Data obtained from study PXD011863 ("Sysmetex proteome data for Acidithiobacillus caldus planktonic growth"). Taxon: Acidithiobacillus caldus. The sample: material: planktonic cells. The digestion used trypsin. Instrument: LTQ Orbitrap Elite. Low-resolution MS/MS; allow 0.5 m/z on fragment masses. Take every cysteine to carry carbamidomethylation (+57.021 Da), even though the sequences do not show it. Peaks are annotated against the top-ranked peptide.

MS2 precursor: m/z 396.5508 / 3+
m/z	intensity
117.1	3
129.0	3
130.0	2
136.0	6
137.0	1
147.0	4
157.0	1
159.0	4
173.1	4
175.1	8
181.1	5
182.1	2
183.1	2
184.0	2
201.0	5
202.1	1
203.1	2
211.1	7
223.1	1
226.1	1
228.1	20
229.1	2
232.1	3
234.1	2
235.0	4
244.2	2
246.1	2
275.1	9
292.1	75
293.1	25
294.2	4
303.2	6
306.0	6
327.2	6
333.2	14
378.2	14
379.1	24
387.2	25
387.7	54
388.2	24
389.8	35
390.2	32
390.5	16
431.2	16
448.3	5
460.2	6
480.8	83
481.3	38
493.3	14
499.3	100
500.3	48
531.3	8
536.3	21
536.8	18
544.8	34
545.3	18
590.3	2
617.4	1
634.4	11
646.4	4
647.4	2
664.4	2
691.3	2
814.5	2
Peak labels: {"147.0": "y1 +K", "387.7": "y6 2+", "431.2": "y7 2+ +S", "480.8": "y8 2+ +V", "544.8": "y9 2+ +Q", "228.1": "b2 +VQ", "327.2": "b3 +V", "129.0": "y1-H2O", "244.2": "y2-H2O", "211.1": "b2-NH3", "390.5": "parent-H2O 3+"}
ID: VQVSERNLDK, 0.99
Modifications: none; Theoretical neutral mass: 1186.6306 Da; Backbone bonds with an ion: 5 of 9; Protein: Lon protease (lon, A0A1E7YVH2); Position in protein: 578-587; Organism: Acidithiobacillus caldus; Observed mass: 1186.631 Da; Stretches of unproven order: E5-D9